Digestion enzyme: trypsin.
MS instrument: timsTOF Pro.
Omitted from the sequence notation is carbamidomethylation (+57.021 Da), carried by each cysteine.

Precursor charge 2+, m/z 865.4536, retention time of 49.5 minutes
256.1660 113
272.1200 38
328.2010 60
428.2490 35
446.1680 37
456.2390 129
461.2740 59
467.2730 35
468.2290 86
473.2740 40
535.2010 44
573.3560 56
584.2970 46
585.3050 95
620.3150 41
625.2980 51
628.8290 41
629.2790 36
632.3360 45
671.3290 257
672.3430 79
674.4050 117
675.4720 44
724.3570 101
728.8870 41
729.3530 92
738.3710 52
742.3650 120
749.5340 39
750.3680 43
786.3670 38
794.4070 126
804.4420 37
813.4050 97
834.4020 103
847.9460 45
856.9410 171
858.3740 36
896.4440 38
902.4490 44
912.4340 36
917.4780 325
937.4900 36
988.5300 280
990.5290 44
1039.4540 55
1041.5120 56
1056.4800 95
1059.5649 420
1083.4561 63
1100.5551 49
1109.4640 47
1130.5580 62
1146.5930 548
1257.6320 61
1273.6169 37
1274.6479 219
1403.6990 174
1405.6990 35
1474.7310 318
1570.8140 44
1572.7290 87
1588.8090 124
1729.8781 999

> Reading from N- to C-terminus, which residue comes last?
The residue is lysine (K).

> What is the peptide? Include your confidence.
AALAEQSAANETLEIAK
Certainty: confident, 99%

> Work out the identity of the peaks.
1729.8781 prec | 1146.5930 y11 | 1059.5649 y10 | 917.4780 y8 | 1474.7310 y14 | 988.5300 y9 | 671.3290 b7 | 1274.6479 y12 | 1403.6990 y13 | 856.9410 prec-NH3^2 | 456.2390 b5 | 794.4070 y15^2 | 742.3650 b8 | 674.4050 y6 | 256.1660 b3 | 724.3570 b8-H2O | 813.4050 b9 | 1056.4800 b11 | 729.3530 y14-NH3^2 | 1257.6320 y12-NH3 | 573.3560 y5 | 1039.4540 b11-NH3 | 584.2970 b6 | 1570.8140 y15-NH3 | 628.8290 y12-H2O^2 | 428.2490 a5

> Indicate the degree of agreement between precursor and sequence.
Calculation gives m/z 865.4520, hence an error of +1.9 ppm.

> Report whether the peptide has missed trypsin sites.
No missed cleavages.